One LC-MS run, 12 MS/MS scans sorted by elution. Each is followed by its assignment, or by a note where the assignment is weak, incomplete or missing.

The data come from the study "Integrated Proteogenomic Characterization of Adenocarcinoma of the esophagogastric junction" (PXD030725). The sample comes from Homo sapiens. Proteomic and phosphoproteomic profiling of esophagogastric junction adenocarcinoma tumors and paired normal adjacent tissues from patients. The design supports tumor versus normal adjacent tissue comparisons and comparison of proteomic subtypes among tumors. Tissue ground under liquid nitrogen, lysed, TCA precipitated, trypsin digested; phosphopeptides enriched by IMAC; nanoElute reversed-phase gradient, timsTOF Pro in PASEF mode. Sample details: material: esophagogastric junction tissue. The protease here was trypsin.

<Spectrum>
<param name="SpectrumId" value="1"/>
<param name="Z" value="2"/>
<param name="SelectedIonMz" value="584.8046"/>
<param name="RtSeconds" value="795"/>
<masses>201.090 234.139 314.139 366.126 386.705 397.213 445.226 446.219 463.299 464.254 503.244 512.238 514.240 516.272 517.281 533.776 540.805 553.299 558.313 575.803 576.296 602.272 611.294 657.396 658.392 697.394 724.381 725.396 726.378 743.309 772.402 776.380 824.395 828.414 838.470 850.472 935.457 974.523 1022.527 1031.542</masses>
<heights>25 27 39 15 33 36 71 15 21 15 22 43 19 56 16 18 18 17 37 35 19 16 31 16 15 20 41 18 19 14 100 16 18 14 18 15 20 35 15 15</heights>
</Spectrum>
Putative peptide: HGHILVDYSK (confidence 0.99)
Calculated mass: 1167.6037 Da | Error: -7.7 ppm | Backbone bonds with an ion: 7 of 9 | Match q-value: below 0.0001
Ions assigned:
  234.139 y2
  397.213 y3
  512.238 y4
  611.294 y5
  724.381 y6
  974.523 y8
  1031.542 y9
  516.272 y9^2+
  445.226 b4
  558.313 b5
  772.402 b7
  386.705 b7^2+
  935.457 b8
  314.139 b3-H2O
  575.803 precursor-H2O^2+
  576.296 precursor-NH3^2+
  366.126 internal DYS
  463.299 internal HILV

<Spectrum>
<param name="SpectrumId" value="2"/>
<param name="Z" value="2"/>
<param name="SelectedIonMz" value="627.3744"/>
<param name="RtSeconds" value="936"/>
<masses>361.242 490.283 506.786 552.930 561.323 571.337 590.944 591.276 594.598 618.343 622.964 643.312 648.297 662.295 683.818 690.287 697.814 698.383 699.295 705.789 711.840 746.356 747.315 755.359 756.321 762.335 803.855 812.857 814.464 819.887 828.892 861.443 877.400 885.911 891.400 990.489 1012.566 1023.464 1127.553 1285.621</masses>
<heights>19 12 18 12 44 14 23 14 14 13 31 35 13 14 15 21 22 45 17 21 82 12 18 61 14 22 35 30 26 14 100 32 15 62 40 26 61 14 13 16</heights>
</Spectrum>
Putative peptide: IKPTPVVSTPSK (confidence 0.60) or anything else (confidence 0.40)
Ions assigned:
  618.343 y6
  814.464 y8
  1012.566 y10
  506.786 y10^2+

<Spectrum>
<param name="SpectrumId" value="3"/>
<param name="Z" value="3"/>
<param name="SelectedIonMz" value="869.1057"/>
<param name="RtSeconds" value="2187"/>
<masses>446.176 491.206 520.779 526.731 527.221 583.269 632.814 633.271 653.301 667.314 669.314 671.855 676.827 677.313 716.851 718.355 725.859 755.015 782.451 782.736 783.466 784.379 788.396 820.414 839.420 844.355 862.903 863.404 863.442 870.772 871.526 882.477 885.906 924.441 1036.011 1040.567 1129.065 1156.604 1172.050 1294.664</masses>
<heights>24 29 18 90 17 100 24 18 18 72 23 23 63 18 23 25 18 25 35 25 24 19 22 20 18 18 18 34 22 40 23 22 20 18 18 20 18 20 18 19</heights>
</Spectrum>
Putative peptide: FNSHESAAHAIVSVN(deam)GTTIEGHVVK (confidence 0.65) or FNSHESAAHAIVSVNGTTIEGHVVK via the M+1 peak (confidence 0.20) or anything else (confidence 0.15)
Ions assigned for the first candidate:
  1040.567 y10
  520.779 y10^2+
  1129.065 y22^2+
  844.355 b8
  491.206 b9^2+
  526.731 b10^2+
  583.269 b11^2+
  632.814 b12^2+
  725.859 b14^2+
  667.314 b13-H2O^2+
  716.851 b14-H2O^2+
  1172.050 b23-NH3^2+
  863.442 precursor-NH3^3+

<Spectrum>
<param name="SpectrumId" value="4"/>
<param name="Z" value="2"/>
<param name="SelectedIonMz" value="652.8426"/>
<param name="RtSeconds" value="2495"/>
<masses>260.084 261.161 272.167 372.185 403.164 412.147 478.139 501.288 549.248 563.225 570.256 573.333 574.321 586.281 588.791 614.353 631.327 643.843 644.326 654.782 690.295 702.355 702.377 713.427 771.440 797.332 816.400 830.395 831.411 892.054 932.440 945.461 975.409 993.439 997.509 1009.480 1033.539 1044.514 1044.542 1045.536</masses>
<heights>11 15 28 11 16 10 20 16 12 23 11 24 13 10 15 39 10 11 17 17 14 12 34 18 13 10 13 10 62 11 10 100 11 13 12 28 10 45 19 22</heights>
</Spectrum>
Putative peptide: LFVNEESTIPR (confidence 0.99)
Calculated mass: 1303.6772 Da | Error: -5.0 ppm | Backbone bonds with an ion: 6 of 10 | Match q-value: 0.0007
Ions assigned:
  272.167 y2
  573.333 y5
  702.377 y6
  831.411 y7
  945.461 y8
  1044.542 y9
  261.161 b2
  1033.539 b9
  586.281 b5-NH3
  643.843 precursor-H2O^2+
  644.326 precursor-NH3^2+

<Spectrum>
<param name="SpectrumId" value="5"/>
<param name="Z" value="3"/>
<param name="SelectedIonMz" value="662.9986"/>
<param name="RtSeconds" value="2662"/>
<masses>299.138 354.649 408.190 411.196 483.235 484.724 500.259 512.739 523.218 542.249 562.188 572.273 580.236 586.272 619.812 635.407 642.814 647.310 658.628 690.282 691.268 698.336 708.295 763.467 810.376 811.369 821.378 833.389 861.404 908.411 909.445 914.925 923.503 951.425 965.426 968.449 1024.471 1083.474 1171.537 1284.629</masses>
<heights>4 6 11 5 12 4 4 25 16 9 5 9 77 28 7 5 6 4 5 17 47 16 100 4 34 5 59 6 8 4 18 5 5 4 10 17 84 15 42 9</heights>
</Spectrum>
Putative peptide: PAHIESEGSGVC(cam)QLYVLK (confidence 0.90)
Calculated mass: 1985.9881 Da | Error: -7.1 ppm | Backbone bonds with an ion: 6 of 17 | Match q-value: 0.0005
Ions assigned:
  635.407 y5
  763.467 y6
  923.503 y7
  821.378 b8
  411.196 b8^2+
  908.411 b9
  965.426 b10

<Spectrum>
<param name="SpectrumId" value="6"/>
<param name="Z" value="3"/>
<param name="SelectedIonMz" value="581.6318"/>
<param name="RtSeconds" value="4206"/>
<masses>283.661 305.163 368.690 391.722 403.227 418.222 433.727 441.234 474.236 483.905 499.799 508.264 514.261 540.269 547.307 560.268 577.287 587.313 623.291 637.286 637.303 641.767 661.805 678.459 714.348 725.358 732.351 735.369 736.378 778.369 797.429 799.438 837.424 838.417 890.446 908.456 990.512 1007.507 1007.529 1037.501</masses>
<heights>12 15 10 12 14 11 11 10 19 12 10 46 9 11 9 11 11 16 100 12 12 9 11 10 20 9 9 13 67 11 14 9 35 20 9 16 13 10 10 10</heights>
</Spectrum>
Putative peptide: FKPGYLEATLN(deam)WFR (confidence 0.90)
Calculated mass: 1741.8828 Da | Error: -5.3 ppm | Backbone bonds with an ion: 6 of 13 | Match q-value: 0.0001
Ions assigned:
  508.264 y3
  623.291 y4
  736.378 y5
  368.690 y5^2+
  837.424 y6
  908.456 y7
  1037.501 y8
  418.222 b7^2+
  1007.529 b9
  305.163 y2-NH3
  890.446 y7-H2O
  725.358 y12-H2O^2+
  560.268 internal PGYLE

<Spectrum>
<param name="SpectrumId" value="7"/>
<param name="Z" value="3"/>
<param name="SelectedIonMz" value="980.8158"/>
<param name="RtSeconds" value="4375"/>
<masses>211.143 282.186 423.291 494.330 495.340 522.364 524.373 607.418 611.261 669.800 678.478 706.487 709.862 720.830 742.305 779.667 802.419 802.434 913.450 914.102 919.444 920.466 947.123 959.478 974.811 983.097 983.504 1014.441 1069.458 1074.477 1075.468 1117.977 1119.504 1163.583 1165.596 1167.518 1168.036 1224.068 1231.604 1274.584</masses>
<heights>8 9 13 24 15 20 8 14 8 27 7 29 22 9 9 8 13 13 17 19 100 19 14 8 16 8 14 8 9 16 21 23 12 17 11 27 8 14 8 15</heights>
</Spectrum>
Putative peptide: AIPLVLVSGNHDIGN(deam)TPTAETVEEFC(cam)R (confidence 0.50) or AIPLVLVSGN(deam)HDIGNTPTAETVEEFC(cam)R (confidence 0.30) or anything else (confidence 0.20)
Ions assigned for the first candidate:
  611.261 y4
  1069.458 y8
  669.800 y11^2+
  1074.477 y19^2+
  1117.977 y20^2+
  1167.518 y21^2+
  1224.068 y22^2+
  919.444 y25^3+
  282.186 b3
  494.330 b5
  607.418 b6
  706.487 b7
  1165.596 b23^2+
  974.811 precursor-H2O^3+
  522.364 internal PLVLV

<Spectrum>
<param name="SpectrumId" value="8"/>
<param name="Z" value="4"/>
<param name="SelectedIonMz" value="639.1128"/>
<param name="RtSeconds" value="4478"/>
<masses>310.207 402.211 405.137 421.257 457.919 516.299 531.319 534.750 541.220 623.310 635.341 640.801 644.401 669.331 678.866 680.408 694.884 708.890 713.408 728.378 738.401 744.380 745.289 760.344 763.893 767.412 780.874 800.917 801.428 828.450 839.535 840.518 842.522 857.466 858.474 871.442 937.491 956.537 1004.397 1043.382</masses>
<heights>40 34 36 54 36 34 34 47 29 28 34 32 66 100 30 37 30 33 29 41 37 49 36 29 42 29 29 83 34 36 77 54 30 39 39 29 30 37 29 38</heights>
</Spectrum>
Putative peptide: NELHNLLDKPQLQGIPVLVLGN(deam)K (confidence 0.30) or anything else (confidence 0.70)
Ions assigned:
  531.319 y5
  644.401 y6
  840.518 y8
  800.917 b14^2+
  857.466 b15^2+
  763.893 b13-NH3^2+

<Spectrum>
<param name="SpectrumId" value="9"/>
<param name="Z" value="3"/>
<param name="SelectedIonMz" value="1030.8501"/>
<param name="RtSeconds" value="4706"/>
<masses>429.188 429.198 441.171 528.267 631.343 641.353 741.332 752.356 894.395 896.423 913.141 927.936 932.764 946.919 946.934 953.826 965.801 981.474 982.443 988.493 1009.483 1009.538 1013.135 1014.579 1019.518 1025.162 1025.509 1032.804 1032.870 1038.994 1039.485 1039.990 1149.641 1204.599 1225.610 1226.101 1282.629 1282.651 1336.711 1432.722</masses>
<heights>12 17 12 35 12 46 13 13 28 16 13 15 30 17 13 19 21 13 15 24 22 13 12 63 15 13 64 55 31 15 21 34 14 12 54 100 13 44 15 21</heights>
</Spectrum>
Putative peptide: EVEAVIPDHC(cam)IFASNTSALPISEIAAVSK and a sodium ion in place of a proton (+21.982 Da), position not fixed by the fragments (confidence 0.40) or anything else (confidence 0.60)
Ions assigned:
  1014.579 y10
  1225.610 y23^2+
  429.198 b4
  528.267 b5
  641.353 b6
  752.356 b13^2+
  946.919 b17^2+
  982.443 b18^2+
  1038.994 b19^2+
  894.395 b16-H2O^2+
  1025.162 precursor-NH3^3+
  1226.101 y23^2+ M+1

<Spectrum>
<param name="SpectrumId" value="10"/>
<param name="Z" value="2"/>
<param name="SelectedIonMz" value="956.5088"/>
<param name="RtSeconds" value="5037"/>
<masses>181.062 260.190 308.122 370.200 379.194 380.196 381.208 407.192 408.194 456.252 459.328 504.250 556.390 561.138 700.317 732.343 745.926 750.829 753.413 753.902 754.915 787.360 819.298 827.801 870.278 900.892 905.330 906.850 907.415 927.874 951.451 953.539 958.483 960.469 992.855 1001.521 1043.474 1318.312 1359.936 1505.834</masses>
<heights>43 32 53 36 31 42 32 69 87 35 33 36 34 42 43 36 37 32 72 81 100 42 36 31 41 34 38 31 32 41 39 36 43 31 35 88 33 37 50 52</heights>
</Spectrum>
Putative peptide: SYGVPDDLLYSFPVVIK (confidence 0.30) or anything else (confidence 0.70)
Ions assigned:
  1505.834 y13
  753.413 y13^2+
  308.122 b3
  407.192 b4
  504.250 b5
  960.469 b9

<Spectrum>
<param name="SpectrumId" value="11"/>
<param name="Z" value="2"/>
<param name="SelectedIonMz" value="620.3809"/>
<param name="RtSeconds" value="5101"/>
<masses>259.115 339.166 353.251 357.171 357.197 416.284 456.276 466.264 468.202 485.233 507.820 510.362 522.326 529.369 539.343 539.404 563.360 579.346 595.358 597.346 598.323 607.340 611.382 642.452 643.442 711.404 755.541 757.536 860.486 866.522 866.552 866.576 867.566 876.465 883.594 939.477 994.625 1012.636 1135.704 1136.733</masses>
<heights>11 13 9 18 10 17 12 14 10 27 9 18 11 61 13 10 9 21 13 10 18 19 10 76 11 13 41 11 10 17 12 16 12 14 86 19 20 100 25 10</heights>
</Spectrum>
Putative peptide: NLEQLLLAVVK (confidence 0.99)
Calculated mass: 1238.7598 Da | Error: -10.1 ppm | Backbone bonds with an ion: 7 of 10 | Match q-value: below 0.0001
Ions assigned:
  416.284 y4
  529.369 y5
  642.452 y6
  755.541 y7
  883.594 y8
  1012.636 y9
  563.360 y10^2+
  357.171 b3
  485.233 b4
  598.323 b5
  711.404 b6
  866.576 y8-NH3
  994.625 y9-H2O
  339.166 b3-H2O
  468.202 b4-NH3
  611.382 precursor-H2O^2+

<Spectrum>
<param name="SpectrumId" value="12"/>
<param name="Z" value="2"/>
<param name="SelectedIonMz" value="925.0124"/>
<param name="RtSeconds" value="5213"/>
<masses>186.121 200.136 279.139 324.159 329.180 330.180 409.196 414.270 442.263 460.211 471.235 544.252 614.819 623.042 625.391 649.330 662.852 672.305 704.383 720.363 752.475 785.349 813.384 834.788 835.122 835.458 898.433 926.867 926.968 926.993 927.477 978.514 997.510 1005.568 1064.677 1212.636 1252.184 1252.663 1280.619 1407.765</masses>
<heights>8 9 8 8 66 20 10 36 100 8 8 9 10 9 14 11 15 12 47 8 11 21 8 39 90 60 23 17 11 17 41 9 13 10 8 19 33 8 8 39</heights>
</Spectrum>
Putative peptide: TLNIPVLTVIEWSQVH (confidence 0.80) or anything else (confidence 0.20)
Ions assigned:
  785.349 y6
  898.433 y7
  997.510 y8
  1407.765 y12
  704.383 y12^2+
  329.180 b3
  442.263 b4
  1064.677 b10
  414.270 a4